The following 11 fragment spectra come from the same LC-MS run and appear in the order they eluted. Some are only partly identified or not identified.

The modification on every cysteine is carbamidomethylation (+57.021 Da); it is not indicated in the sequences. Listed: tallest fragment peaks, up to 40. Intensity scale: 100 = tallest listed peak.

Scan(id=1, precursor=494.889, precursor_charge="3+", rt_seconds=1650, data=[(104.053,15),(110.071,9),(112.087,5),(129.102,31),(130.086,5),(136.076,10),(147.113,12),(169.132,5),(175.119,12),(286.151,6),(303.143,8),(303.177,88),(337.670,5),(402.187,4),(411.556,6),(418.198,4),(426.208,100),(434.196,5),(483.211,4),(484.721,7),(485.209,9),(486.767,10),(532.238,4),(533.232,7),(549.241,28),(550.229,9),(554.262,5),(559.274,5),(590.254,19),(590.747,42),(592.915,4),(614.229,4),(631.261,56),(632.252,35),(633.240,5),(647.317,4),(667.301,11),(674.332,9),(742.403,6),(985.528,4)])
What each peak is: 104.053 imm(M), 112.087 imm(R-17), 136.076 imm(Y), 175.119 y1, 286.151 y2-17, 303.177 y2, 402.187 b4, 418.198 y3, 426.208 y6^2, 532.238 y4, 533.232 b9^2, 549.241 DYRN internal, 590.747 b10^2, 614.229 b6-18, 632.252 b6, 667.301 y11-18^2
Hits:
- MGGRN[Deamidated]DYRNDQR (confidence 0.75)
- MGGRNDYRN[Deamidated]DQR (confidence 0.10)
- MGGRNDYRNDQR selected as M+1 (confidence 0.05)
Observed mass: 1481.645 Da

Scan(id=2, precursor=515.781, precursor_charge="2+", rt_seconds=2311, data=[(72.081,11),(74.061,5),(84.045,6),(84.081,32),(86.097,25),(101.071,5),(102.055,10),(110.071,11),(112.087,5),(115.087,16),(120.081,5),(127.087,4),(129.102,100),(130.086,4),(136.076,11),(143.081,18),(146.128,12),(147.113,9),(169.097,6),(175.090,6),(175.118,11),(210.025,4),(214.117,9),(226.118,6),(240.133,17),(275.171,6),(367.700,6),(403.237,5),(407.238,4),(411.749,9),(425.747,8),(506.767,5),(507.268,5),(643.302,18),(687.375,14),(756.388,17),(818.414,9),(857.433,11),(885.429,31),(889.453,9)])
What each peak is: 84.045 imm(E-18), 84.081 imm(K-17), 86.097 imm(L/I), 101.071 imm(Q), 102.055 a1, 112.087 imm(R-17), 129.102 y1-18, 130.086 y1-17, 147.113 y1, 275.171 y2, 506.767 prec-18^2, 507.268 prec-17^2, 643.302 b5, 756.388 b6
Hits:
- EIDRELQK (confidence 0.60)
Observed mass: 1029.547 Da

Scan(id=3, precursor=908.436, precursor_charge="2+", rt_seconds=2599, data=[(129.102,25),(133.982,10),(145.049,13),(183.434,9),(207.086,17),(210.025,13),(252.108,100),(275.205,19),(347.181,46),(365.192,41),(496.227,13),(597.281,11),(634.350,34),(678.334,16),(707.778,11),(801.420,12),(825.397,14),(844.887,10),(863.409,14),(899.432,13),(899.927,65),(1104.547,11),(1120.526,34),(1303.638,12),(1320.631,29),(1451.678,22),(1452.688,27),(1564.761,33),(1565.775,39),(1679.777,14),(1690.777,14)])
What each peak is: 129.102 y1-18, 252.108 b2, 275.205 y2, 347.181 b3-18, 365.192 b3, 496.227 b4, 597.281 b5, 634.350 y6, 678.334 b6-18, 825.397 b7, 863.409 y8, 899.432 prec-18^2, 899.927 prec-17^2, 1120.526 y10, 1320.631 y12, 1451.678 y13, 1452.688 y13+i, 1564.761 y14, 1565.775 y14+i
Hits:
- HNLMTVEQNN[Deamidated]GSSQKK (confidence 0.95)
Observed mass: 1814.857 Da

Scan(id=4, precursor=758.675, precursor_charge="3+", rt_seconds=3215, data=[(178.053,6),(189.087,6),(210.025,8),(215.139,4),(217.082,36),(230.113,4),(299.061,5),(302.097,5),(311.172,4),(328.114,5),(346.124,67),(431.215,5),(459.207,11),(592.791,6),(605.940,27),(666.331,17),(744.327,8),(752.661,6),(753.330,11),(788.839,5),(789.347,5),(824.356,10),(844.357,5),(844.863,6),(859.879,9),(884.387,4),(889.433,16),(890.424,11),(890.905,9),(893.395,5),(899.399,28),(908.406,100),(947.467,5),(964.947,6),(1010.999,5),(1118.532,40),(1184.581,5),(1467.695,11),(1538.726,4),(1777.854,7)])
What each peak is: 189.087 a2, 217.082 b2, 311.172 PAAA internal, 328.114 b3-18, 346.124 b3, 431.215 a4, 459.207 b4, 592.791 y12^2, 753.330 y15^2, 788.839 y16^2, 789.347 y16^2+i, 824.356 y17^2, 859.879 y18^2, 899.399 y19-18^2, 908.406 y19^2, 964.947 y20^2, 1184.581 y12
Hits:
- TDELPAAAPADSAREHGSQAGGK with a calcium ion in place of two protons (+37.947 Da); the site is not settled (confidence 0.40)
Observed mass: 2273.003 Da

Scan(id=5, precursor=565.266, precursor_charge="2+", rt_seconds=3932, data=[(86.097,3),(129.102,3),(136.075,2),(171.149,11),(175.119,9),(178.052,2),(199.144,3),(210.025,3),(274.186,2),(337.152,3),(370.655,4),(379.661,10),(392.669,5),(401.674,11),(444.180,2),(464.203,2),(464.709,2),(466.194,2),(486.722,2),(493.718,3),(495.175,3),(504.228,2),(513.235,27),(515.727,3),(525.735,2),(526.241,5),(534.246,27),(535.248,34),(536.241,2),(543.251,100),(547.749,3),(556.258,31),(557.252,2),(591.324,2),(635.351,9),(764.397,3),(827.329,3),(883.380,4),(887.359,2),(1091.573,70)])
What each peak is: 136.075 imm(Y), 171.149 a2, 175.119 y1, 199.144 b2, 274.186 y2, 466.194 y7^2, 495.175 b4, 515.727 y8^2, 556.258 prec-18^2, 635.351 y5, 764.397 y6
Hits:
- VVEEPYTVR with a calcium ion in place of two protons (+37.947 Da) (unlocalised) (confidence 0.75)
Observed mass: 1128.517 Da

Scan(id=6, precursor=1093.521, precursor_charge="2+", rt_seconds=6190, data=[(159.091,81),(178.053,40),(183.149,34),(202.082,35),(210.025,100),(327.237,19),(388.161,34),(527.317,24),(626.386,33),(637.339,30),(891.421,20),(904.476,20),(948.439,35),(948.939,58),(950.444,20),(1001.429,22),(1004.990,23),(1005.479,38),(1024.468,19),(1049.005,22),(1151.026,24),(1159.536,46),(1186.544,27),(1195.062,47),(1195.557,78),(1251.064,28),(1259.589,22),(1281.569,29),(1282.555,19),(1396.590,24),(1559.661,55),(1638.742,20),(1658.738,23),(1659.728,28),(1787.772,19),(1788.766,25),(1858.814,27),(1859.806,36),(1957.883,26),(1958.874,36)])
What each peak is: 327.237 b3, 527.317 b5, 626.386 b6, 904.476 b8, 948.439 b16^2, 948.939 b16^2+i, 1004.990 b17^2, 1024.468 y9, 1281.569 y11, 1396.590 y12, 1559.661 y13, 1658.738 y14, 1659.728 y14+i, 1787.772 y15, 1788.766 y15+i, 1858.814 y16, 1859.806 y16+i, 1957.883 y17, 1958.874 y17+i
Hits:
- KVVAEVYDQERFDNSDLSA selected as M+1 (confidence 0.65)
- KVVAEVYDQ[Deamidated]ERFDNSDLSA (confidence 0.15)
- KVVAEVYDQERFDN[Deamidated]SDLSA (confidence 0.10)
Observed mass: 2185.027 Da (M+1 peak)

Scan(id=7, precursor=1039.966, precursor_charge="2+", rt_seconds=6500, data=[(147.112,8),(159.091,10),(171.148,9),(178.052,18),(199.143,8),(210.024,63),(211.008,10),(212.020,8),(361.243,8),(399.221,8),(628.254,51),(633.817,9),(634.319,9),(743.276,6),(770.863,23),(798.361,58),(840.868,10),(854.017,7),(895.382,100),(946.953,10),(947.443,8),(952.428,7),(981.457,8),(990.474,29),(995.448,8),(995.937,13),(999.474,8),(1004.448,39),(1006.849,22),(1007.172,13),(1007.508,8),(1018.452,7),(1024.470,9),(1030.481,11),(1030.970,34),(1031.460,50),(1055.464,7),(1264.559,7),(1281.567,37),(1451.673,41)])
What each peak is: 171.148 a2, 199.143 b2, 399.221 b4, 628.254 y6, 743.276 y7, 840.868 y14^2, 895.382 b15^2, 995.448 b17^2, 1030.970 prec-18^2, 1031.460 prec-17^2, 1451.673 b12
Hits:
- VVAEVYDQERFDNSDLSA with a sodium ion in place of a proton (+21.982 Da) (unlocalised) (confidence 0.40)
Observed mass: 2077.917 Da

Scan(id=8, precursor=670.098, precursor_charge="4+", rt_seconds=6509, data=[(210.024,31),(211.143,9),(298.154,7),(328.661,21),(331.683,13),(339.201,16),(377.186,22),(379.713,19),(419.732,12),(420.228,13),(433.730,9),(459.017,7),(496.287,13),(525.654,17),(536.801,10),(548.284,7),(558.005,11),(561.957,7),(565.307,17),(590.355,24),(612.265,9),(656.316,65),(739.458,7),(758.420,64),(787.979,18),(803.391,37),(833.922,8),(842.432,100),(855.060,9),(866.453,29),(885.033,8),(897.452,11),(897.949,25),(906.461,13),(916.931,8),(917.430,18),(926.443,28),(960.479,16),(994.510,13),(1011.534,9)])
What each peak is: 211.143 PL internal, 328.661 b5^2, 339.201 PLQ internal, 377.186 b6^2, 379.713 y6^2, 420.228 y3, 433.730 b7^2, 496.287 b4, 536.801 y8^2, 548.284 y4, 561.957 y13^3, 656.316 b5, 758.420 y6, 803.391 b13^2, 833.922 y13-17^2, 842.432 y13^2, 866.453 b7, 897.452 y14-18^2, 897.949 y14-17^2, 906.461 y14^2, 960.479 b15^2, 994.510 b8, 1011.534 y16^2
Hits:
- ERPLCPLQPQN[Deamidated]RDWKPLQCLK (confidence 0.65)
- ERPLCPLQPQ[Deamidated]NRDWKPLQCLK (confidence 0.15)
The site of the modification is ambiguous.
Observed mass: 2676.363 Da

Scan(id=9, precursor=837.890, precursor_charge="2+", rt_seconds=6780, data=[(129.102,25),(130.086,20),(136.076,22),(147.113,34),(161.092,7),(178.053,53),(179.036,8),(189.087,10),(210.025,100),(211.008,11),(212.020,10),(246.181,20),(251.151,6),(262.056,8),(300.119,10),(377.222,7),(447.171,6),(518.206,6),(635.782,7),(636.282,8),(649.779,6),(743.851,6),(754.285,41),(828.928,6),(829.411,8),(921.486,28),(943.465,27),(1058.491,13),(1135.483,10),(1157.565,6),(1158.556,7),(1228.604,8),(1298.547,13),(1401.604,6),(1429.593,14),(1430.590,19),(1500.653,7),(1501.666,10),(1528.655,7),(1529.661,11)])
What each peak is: 129.102 y1-18, 130.086 y1-17, 136.076 imm(Y), 147.113 y1, 161.092 a2, 189.087 b2, 246.181 y2, 300.119 b3-18, 377.222 y3, 447.171 b4, 518.206 b5, 743.851 y13^2, 754.285 b7, 921.486 y8, 1058.491 y9, 1135.483 b11, 1157.565 y10, 1228.604 y11, 1298.547 b12, 1401.604 a13, 1429.593 b13, 1430.590 b13+i, 1528.655 b14, 1529.661 b14+i
Hits:
- TSEEAVDPLGNYMVK + a sodium ion in place of a proton (+21.982 Da) (site open) (confidence 0.90)
Source protein: Sperm-associated antigen 5 (SPAG5, Q96R06) | Location: 114-128 | Observed mass: 1673.765 Da

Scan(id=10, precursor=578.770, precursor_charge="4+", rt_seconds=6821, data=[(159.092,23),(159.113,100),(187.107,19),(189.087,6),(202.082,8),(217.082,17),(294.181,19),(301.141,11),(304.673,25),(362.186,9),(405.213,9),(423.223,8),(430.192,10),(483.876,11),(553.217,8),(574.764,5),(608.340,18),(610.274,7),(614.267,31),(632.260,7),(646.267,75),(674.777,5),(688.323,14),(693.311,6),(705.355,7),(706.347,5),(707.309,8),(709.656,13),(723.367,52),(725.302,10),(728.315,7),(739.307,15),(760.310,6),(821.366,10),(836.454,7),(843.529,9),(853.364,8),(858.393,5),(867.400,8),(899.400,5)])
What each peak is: 159.092 imm(W), 159.113 a2, 187.107 b2, 294.181 y2, 304.673 y5^2, 405.213 y3-18, 423.223 y3, 608.340 y5, 646.267 b11^2, 705.355 y6-17, 739.307 b12^2
Hits:
- SVSELPIM[Oxidation]HQDWLNGKEFK with a calcium ion in place of two protons (+37.947 Da) (unlocalised) (confidence 0.30)
- SVSELPIMH[Oxidation]QDWLNGKEFK with a calcium ion in place of two protons (+37.947 Da); the site is not settled (confidence 0.05)
The site of the modification is ambiguous.
Observed mass: 2311.051 Da

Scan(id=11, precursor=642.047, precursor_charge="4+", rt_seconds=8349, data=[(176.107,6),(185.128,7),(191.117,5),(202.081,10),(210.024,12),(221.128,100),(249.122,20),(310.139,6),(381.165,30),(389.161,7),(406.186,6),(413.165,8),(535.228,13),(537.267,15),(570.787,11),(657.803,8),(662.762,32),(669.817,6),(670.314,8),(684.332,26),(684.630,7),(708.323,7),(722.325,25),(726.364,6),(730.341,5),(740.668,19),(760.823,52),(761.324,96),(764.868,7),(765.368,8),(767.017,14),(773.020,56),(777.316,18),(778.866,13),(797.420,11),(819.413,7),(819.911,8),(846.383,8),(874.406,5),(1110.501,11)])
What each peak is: 221.128 a2, 249.122 b2, 310.139 PPD internal, 381.165 y6^2, 389.161 y3-17, 406.186 y3, 535.228 y4, 537.267 PPDLN internal, 662.762 y11^2, 684.332 PPDLNF internal, 760.823 y13^2, 761.324 y6, 874.406 y7, 1110.501 y19^2
Hits:
- TFPPDLNFLPVPGEELPEECAR with a calcium ion in place of two protons (+37.947 Da); the site is not settled (confidence 0.40)
Observed mass: 2564.159 Da

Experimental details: The study covers Homo sapiens and Mus musculus. Proteolysis was carried out with trypsin. Spectrometer: Q Exactive.